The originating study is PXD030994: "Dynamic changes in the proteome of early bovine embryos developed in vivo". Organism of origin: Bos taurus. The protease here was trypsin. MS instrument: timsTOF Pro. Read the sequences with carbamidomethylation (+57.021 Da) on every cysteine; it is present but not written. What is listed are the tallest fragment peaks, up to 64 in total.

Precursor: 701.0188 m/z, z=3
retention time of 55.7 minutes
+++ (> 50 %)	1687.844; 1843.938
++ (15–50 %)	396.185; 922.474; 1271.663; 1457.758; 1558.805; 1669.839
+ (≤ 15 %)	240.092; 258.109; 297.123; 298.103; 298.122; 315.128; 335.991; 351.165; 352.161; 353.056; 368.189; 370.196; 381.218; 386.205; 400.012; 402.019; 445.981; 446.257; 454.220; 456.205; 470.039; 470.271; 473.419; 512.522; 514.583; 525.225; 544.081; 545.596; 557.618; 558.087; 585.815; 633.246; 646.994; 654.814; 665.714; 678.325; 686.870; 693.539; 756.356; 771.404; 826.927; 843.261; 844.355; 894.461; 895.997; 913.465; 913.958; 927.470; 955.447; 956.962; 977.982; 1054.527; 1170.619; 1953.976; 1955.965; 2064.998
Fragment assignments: {"y4": 446.257, "y9": 1170.619, "y9^2": 585.815, "y10 +T": 1271.663, "y12 +SV": 1457.758, "y13 +T": 1558.805, "y14 +E": 1687.844, "y16 +GV": 1843.938, "y16^2": 922.474, "b2 +EQ": 258.109, "b3 +G": 315.128, "b17^2": 977.982, "y13-17^2": 771.404, "y14-18": 1669.839, "y16-18^2": 913.465, "y16-17^2": 913.958, "y17-18": 1953.976, "b3-18": 297.123, "b3-17": 298.103, "b4-18": 396.185, "b5-18": 525.225}
Suggested sequence: EQGVETSVTYYRLEEVAK
How sure: high
Formula: C92H145N23O33
Theoretical neutral mass: 2100.0375 Da
Precursor mass error: -1.4 ppm
Share of listed intensity explained: 70%
Bonds covered: 9 of 17
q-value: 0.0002
Protein match: Cytochrome b5 type B (CYB5B, A0ABI0P008)
Protein positions: 17-34
Protein's organism: Bos taurus
Neutral mass: 2100.035 Da
Stretches of unproven order: E1-Q2, S7-V8, Y10-E14, E15-A17